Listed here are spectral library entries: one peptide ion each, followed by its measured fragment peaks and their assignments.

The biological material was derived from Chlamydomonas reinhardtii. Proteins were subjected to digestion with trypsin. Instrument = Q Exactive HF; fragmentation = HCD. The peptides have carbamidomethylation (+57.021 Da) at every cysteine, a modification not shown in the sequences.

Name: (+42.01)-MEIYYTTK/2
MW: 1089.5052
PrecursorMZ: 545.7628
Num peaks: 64
102.055 551 imm. E
104.047 65
104.053 679 imm. M
110.072 122
120.081 398
129.066 68
129.102 206 y1-H2O
130.086 100 y1-NH3
136.076 999 imm. Y
136.086 49
143.118 81
146.064 902 a1
147.102 151
147.113 309 y1
156.078 65
166.061 52
171.113 68
174.058 740 b1
175.119 137
181.134 52
183.149 165
185.092 100 internal TT-H2O
197.129 320
199.181 67
203.102 55 internal TT
209.128 54
211.145 81
215.139 299 internal EI-CO
226.119 53
227.102 82
230.150 82 y2-H2O
235.120 93
243.134 90 internal EI
248.160 350 y2
251.150 148
265.119 73 internal YT
277.156 102 internal IY
279.170 56
299.139 121 internal YY-CO
303.100 349 b2
326.172 65
327.134 105 internal YY
331.197 101 y3-H2O
338.173 46 y5²⁺
349.208 560 y3
381.223 141
388.189 72 a3
398.219 113
399.222 155
406.197 52 internal EIY
410.171 62 internal YYT-H2O
416.183 63 b3
428.178 61 internal YYT
499.583 46
512.272 411 y4
521.283 51
657.320 58 y5-H2O
663.354 60
675.333 538 y5
681.371 80
788.415 154 y6
789.432 76
878.302 44
917.457 107 y7
Reliability: very strong, 99%

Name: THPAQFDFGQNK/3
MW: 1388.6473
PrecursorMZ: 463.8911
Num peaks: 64
101.071 120 imm. Q
103.055 29
110.072 43 imm. H
115.087 393
120.081 999 imm. F
129.066 30
129.102 137 y1-H2O
130.086 27 y1-NH3
141.102 26 internal PA-CO
143.082 307
147.113 59 y1
157.061 26
169.097 55 internal PA
175.072 31
186.088 53 internal GQ
186.124 57
190.108 50
195.087 46
203.066 33
212.102 29
222.086 45
226.119 49
230.113 27
231.112 37
235.107 72 internal FD-CO
239.114 301 b2
244.130 39 y2-NH3
245.624 30
254.137 33
260.197 29
261.156 153 y2
263.102 114 internal FD
273.107 36
292.692 151
297.156 213 y5²⁺
297.191 26
319.159 70
325.187 61
327.129 26
333.156 32 b6-NH3²⁺
337.151 28
359.028 43
360.029 54
361.026 278
371.205 25 y3-H2O
372.187 45 y3-NH3
407.204 96 b4
410.277 32
424.231 74
431.087 121
438.272 50
446.236 206 y4
487.324 31
507.265 29 a5
527.245 25
535.262 140 b5
559.252 65 internal PAQFD
584.376 584
593.304 160 y5
699.406 39
708.335 63 y6
786.434 137
797.354 37 b7
855.395 25 y7
Reliability: very strong, 99%

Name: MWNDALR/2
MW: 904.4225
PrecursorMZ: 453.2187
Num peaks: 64
101.071 15
104.053 242 imm. M
120.081 93
129.102 52
130.065 29
132.081 16
136.076 21
143.118 19
147.102 20
147.113 26
155.118 14
157.097 21
158.100 155
159.059 60
159.092 66 imm. W
166.086 102
170.060 13
173.129 124
175.119 110 y1
177.102 55
182.129 38
183.113 33
185.165 60
187.087 41
197.107 13
200.139 16
201.124 35
203.121 999
213.160 15
223.108 202
225.979 14
230.078 16
231.116 261
245.111 38
271.176 17 y2-NH3
286.150 13
288.138 57
288.204 18 y2
290.132 155 a2
301.113 24 internal NDA
303.177 22
315.202 32
318.127 21 b2
322.177 44
332.159 35
358.208 21
359.240 87 y3
379.185 21 y6-NH3²⁺
416.262 17
444.239 19
474.266 28 y4
484.740 13
492.257 13
493.096 27
521.285 24
563.329 16
571.286 25 y5-NH3
588.310 210 y5
608.119 13
678.356 26
706.385 17
707.346 26
757.361 16 y6-NH3
774.389 115 y6
Reliability: very strong, 99%

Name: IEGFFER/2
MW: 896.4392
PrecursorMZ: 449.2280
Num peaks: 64
102.056 83 imm. E
104.053 90
110.072 82
120.081 376 imm. F
129.102 76
136.076 56
141.102 265
147.113 70
156.077 45
157.134 731
158.093 76 y1-NH3
160.079 116
166.086 130
167.055 57
169.053 44
169.097 305
175.119 508 y1
177.102 42
185.129 560
185.165 212
187.144 86
197.128 81
205.100 93
212.103 230
213.160 180
215.139 689 a2
229.130 56
237.122 80
242.150 105
243.133 194 b2
265.155 208
268.165 66
269.124 48
272.175 89
277.118 91
284.196 63
287.134 64 y2-NH3
304.161 59 y2
322.187 181
325.187 261
361.027 157
363.024 261
373.280 45
434.201 81 y3-NH3
436.216 43
438.270 55
451.230 125 y3
453.243 68
460.250 45
498.283 45
524.282 50
559.316 66
566.330 42
584.375 272
598.296 62 y4
630.357 160
655.320 999 y5
665.327 77
712.435 181
729.423 120
766.356 152 y6-H2O
783.471 216
784.357 528 y6
800.466 73
Reliability: very strong, 99%

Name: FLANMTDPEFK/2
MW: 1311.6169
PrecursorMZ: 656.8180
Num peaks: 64
104.053 39 imm. M
110.072 36
120.081 999 imm. F
129.102 92 y1-H2O
130.086 45 y1-NH3
136.076 91
143.082 38
147.101 64
147.113 99 y1
157.134 50 internal LA-CO
166.086 41
169.097 26
175.118 33
185.129 32 internal LA
186.087 100 internal AN
187.144 38
198.058 150
199.108 32 internal PE-CO
203.085 167
214.118 84
215.085 61
215.139 140
227.103 150 internal PE
233.165 790 a2
244.165 59
249.123 29
251.088 36
261.130 28
261.159 392 b2
262.056 26
267.134 52
276.170 58 y2-H2O
279.083 618
294.181 281 y2
299.172 43 internal LAN
300.136 42
317.128 31 internal ANM
328.168 94
332.196 45 b3
362.207 50
374.167 76
392.166 408
401.219 46
405.211 26 y3-H2O
423.220 30 y3
429.216 56 b4-NH3
443.179 26 internal TDPE
475.202 46
484.256 29
493.217 96
502.267 50 y4-H2O
510.213 45
520.277 754 y4
576.283 27
584.249 39
635.303 53 y5
640.283 44
736.349 94 y6
744.367 29
867.389 72 y7
964.396 27
981.433 102 y8
1052.469 203 y9
1054.461 31
Reliability: very strong, 99%

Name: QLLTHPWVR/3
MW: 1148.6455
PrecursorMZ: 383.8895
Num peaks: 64
101.071 84 a1
110.072 891 imm. H
120.081 154
129.065 89
131.070 57
136.076 50
143.118 99
147.101 231
149.046 99
149.080 62
166.060 49
167.055 271
167.092 87
175.119 238 y1
186.123 66
187.144 61
195.087 120
196.145 198
197.128 355
199.182 50
211.120 70
211.142 56
214.118 130
214.154 80 a2
215.141 67
221.085 124
224.139 167 b2-H2O
225.043 946
225.122 79 b2-NH3
227.021 101
239.094 619
239.115 206
256.144 73
274.167 82
274.190 83 y2
279.164 503 y4²⁺
284.138 100
285.010 113
285.155 112
295.102 192
299.028 73
299.061 254
313.079 60
313.113 114
316.177 55
337.222 73 b3-H2O
347.693 131 y5²⁺
352.196 58 internal LTH
367.069 152
367.233 52
369.082 85
398.216 68 y6²⁺
402.961 99
420.260 138
438.271 76 b4-H2O
454.758 107 y7²⁺
460.267 355 y3
531.486 50
540.293 80 y4-NH3
557.320 999 y4
559.357 119
672.439 64
694.371 55 y5
795.420 54 y6
Reliability: very strong, 99%